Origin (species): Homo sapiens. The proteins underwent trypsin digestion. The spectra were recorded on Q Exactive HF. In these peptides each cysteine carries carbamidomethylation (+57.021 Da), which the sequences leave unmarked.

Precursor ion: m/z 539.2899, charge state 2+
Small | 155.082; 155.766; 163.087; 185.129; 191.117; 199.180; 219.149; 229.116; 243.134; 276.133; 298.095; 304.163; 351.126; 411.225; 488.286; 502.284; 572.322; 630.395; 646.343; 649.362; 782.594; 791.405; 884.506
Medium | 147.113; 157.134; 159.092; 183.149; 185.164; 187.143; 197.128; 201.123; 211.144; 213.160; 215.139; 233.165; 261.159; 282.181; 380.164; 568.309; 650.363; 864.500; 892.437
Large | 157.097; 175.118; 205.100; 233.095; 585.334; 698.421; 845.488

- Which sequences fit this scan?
  TMFLPLAER, 99%

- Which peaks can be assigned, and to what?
  LA-CO internal 157.134
y1 175.118
LP-CO internal 183.149
LA internal 185.129
a2 205.100
LP internal 211.144
b2 233.095
FL-CO internal 233.165
FL internal 261.159
PLA internal 282.181
y2 304.163
b3 380.164
PLAE internal 411.225
y4 488.286
y5-NH3 568.309
y5 585.334
y6 698.421
y7 845.488